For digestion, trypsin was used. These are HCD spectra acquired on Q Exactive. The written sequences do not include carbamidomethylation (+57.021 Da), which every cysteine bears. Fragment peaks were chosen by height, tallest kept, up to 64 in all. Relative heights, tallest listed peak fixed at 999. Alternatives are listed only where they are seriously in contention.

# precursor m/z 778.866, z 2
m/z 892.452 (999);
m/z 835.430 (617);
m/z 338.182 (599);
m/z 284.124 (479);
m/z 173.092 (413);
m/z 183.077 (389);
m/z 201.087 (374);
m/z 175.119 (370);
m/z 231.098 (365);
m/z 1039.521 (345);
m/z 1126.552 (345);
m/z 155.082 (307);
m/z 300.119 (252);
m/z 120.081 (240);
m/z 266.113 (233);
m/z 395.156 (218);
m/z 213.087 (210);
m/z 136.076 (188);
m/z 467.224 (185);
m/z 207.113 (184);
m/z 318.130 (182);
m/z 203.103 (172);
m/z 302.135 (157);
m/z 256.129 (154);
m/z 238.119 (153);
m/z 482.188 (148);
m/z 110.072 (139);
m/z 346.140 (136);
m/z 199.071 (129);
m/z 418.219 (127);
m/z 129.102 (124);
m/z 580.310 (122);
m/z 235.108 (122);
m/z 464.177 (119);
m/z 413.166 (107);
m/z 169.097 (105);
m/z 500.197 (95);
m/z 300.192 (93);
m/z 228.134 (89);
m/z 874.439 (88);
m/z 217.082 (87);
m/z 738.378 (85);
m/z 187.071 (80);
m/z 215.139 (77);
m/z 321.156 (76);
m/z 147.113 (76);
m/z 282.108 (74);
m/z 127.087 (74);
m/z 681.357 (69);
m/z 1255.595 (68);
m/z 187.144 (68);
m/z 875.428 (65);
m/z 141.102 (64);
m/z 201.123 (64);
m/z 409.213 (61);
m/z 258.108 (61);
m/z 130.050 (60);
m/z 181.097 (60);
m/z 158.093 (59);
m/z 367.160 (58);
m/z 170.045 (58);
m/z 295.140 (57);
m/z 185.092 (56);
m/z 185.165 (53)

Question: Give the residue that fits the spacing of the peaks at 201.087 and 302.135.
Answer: Peak-to-peak difference 101.048; matches threonine (T), residue mass 101.048.

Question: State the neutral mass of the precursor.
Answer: 1555.717 Da, from (m/z − 1.00728) × 2.

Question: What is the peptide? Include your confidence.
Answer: EATESFGPGTIEYR, probability 99%

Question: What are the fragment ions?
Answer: 892.452 -> y_8; 835.430 -> y_7; 338.182 -> y_2; 284.124 -> b_3-H2O; 173.092 -> a_2; 183.077 -> b_2-H2O; 201.087 -> b_2; 175.119 -> y_1; 231.098 -> internal TE; 1039.521 -> y_9; 1126.552 -> y_10; 155.082 -> internal GP; 300.119 -> internal TES-H2O; 120.081 -> imm(F); 213.087 -> internal TE-H2O; 136.076 -> imm(Y); 467.224 -> y_3; 207.113 -> internal SF-CO; 318.130 -> internal TES; 203.103 -> internal TE-CO; 302.135 -> b_3; 256.129 -> internal PGT; 238.119 -> internal PGT-H2O; 199.071 -> internal ES-H2O; 418.219 -> y_7 2+; 580.310 -> y_4; 235.108 -> internal SF; 413.166 -> b_4-H2O; 500.197 -> b_5-H2O; 874.439 -> y_8-H2O; 217.082 -> internal ES; 738.378 -> y_6; 215.139 -> internal TI; 321.156 -> y_2-NH3; 127.087 -> internal GP-CO; 681.357 -> y_5; 1255.595 -> y_11; 187.144 -> internal TI-CO; 875.428 -> y_8-NH3; 409.213 -> y_7-H2O 2+; 158.093 -> y_1-NH3

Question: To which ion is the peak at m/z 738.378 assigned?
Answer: That peak, m/z 738.378, is y_6: the last 6 residues (GTIEYR), charge 1+.

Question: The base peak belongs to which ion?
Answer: Peak m/z 892.452 -> y_8: the last 8 residues (GPGTIEYR), charge 1+.

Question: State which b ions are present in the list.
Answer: b2 and b3.